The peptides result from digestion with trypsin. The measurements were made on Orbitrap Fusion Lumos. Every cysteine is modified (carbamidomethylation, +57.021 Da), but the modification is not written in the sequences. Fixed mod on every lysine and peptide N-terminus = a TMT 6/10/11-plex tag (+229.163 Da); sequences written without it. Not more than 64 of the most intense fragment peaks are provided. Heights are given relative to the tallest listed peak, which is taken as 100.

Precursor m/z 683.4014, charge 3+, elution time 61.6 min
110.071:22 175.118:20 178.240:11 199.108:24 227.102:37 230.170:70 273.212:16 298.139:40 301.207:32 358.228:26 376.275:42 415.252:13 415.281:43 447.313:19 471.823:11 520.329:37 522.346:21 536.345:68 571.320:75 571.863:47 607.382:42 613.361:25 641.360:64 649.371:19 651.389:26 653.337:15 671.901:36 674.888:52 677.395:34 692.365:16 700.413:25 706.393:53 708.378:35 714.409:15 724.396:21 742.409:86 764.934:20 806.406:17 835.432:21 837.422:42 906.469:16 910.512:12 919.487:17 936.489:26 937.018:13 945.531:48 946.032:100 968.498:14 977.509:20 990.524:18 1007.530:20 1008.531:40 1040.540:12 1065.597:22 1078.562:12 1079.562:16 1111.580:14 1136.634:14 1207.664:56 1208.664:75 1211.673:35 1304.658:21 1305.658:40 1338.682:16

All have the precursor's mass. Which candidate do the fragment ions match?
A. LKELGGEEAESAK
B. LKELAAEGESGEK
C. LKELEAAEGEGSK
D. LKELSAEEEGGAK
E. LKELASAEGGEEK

C, sequence LKELEAAEGEGSK.

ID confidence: 99%
Labelled peaks: 376.275 [y(1)], 520.329 [y(3)], 649.371 [y(4)], 706.393 [y(5)], 835.432 [y(6)], 906.469 [y(7)], 977.509 [y(8)], 415.281 [b(3)++], 471.823 [b(4)++], 536.345 [b(5)++], 571.863 [b(6)++], 607.382 [b(7)++], 671.901 [b(8)++], 700.413 [b(9)++], 764.934 [b(10)++], 677.395 [prec-H2O+++], 230.170 [whole tag]